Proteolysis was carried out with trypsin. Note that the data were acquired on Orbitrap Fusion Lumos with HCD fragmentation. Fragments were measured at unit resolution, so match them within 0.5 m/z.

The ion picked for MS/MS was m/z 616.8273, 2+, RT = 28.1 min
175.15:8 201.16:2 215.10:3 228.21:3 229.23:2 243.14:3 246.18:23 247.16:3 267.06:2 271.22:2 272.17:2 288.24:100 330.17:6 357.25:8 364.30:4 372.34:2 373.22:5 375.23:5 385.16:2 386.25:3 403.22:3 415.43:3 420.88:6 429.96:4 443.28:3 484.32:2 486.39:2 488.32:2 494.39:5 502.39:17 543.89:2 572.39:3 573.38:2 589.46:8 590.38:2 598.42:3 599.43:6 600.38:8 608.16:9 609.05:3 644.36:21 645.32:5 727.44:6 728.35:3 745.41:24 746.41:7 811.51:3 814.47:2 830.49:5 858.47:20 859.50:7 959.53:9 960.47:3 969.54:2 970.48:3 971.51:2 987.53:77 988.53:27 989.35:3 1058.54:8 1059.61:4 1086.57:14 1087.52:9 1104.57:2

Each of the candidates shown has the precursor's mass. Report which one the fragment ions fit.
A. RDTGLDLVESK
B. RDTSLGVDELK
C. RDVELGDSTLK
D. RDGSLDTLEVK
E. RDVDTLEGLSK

Answer: D
How many b and y ions does each candidate match? 7 for A, 5 for B, 3 for C, 14 for D and 7 for E.

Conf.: 99%
Interpreted peaks:
| m/z | ion |
|---|---|
| 246.18 | y2 +VK |
| 375.23 | y3 +E |
| 488.32 | y4 +L |
| 589.46 | y5 +T |
| 644.36 | b6 |
| 745.41 | b7 +T |
| 858.47 | b8 +L |
| 987.53 | b9 +E |
| 1086.57 | b10 +V |
| 228.21 | y2-H2O |
| 357.25 | y3-H2O |
| 572.39 | y5-NH3 |
| 727.44 | b7-H2O |
| 969.54 | b9-H2O |
| 970.48 | b9-NH3 |
| 830.49 | a8 |
| 959.53 | a9 |
| 608.16 | precursor-H2O 2+ |
| 590.38 | y5 isotope |
| 645.32 | b6 isotope |
| 746.41 | b7 isotope |
| 859.50 | b8 isotope |
| 971.51 | b9-NH3 isotope |
| 988.53 | b9 isotope |
| 1087.52 | b10 isotope |